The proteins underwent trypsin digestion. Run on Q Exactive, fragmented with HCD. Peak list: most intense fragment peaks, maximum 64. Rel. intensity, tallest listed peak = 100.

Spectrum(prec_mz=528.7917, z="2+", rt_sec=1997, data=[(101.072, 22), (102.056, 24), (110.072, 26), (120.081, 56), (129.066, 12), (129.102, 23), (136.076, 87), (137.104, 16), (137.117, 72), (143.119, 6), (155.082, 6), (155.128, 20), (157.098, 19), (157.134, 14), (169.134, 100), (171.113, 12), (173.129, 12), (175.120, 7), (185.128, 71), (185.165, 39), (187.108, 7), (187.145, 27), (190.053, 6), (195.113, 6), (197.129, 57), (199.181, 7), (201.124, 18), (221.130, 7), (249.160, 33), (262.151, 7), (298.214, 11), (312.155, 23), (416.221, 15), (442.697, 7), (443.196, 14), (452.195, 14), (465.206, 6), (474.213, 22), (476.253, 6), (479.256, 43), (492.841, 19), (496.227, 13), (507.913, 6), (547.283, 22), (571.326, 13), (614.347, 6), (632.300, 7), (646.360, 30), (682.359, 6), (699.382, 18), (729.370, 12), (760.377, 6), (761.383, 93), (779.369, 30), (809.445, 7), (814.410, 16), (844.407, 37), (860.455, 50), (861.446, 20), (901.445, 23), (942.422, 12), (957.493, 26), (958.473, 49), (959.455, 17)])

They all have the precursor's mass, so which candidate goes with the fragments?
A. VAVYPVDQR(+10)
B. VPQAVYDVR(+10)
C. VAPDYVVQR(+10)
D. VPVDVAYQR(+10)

D, namely VPVDVAYQR(+10). b and y ions matched: 4 for A, 5 for B, 4 for C and 9 for D.

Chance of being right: 0.99
Matched peaks: 185.128: y1, 476.253: y3, 547.283: y4, 646.360: y5, 761.383: y6, 860.455: y7, 957.493: y8, 479.256: y8++, 197.129: b2, 169.134: a2, 312.155: int(PVD), 101.072: imm(Q), 136.076: imm(Y)